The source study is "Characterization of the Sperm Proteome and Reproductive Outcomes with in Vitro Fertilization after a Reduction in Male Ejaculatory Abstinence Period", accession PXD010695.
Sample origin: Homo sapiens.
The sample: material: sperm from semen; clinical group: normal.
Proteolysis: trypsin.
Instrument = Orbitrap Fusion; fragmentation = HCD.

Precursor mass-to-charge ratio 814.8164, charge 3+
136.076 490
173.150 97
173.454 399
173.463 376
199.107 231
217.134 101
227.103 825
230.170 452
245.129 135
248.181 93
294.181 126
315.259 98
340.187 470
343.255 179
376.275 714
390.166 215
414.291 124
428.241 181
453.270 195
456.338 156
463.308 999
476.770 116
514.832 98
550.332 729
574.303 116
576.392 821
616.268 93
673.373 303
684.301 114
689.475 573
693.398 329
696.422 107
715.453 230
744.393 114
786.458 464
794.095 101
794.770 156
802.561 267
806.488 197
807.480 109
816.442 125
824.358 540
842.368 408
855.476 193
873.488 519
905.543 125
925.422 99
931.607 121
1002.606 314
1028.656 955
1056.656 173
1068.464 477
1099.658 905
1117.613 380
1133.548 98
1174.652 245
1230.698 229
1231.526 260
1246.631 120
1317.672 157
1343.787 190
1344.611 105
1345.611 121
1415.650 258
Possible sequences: {"[TMT6plex]-NETVISPFILPPVLTESK[TMT6plex]": "99%"}
PTMs: a TMT 6/10/11-plex tag on the N-terminus and a TMT 6/10/11-plex tag on K18; Elemental formula: C108[13C]8H190N22[15N]2O32; Error: +3.5 ppm; Bonds covered: 13 of 17
Labelled peaks: 463.308: y2 | 1099.658: y8 | 550.332: y8++ | 376.275: y1 | 873.488: b6 | 786.458: b5 | 230.170: cleaved tag | 1117.613: b8 | 693.398: y4 | 1002.606: y7 | 673.373: b4 | 1230.698: b9 | 806.488: y5 | 855.476: b6-H2O | 1343.787: b10 | 294.181: internal-PPV | 905.543: y6 | 574.303: b3